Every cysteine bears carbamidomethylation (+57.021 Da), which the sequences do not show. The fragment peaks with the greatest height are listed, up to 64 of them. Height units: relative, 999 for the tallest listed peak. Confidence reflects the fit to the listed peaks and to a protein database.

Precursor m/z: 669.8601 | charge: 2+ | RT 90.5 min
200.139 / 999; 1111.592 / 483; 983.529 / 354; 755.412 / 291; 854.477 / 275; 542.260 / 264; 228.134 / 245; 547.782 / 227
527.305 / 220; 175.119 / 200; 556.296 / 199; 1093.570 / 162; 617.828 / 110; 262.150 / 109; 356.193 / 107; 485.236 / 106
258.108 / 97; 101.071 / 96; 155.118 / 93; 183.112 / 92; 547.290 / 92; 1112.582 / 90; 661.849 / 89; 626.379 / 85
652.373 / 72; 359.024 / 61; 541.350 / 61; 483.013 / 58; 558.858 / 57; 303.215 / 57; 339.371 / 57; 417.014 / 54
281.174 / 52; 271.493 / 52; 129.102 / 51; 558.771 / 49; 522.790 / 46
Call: NIQEVEVSHKR (very strong)
Elemental formula: C56H95N19O19
Calculated monoisotopic mass: 1337.7052 Da
Intensity explained: 74%
Backbone bonds with an ion: 8 of 10
Organism: Helicobacter pylori
Stretches of unproven order: N1-I2, S8-H9
Fragment annotation: 101.071 (imm(Q)), 175.119 (y_1), 200.139 (a_2), 228.134 (b_2), 258.108 (int(QE)), 303.215 (y_2), 356.193 (b_3), 485.236 (b_4), 527.305 (y_4), 547.290 (y_9-H2O^2), 547.782 (y_9-NH3^2), 556.296 (y_9^2), 626.379 (y_5), 755.412 (y_6), 854.477 (y_7), 983.529 (y_8), 1093.570 (y_9-H2O), 1111.592 (y_9)

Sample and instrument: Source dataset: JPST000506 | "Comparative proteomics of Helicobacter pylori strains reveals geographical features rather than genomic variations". The sample: organism: Helicobacter pylori. Digestion was done with trypsin.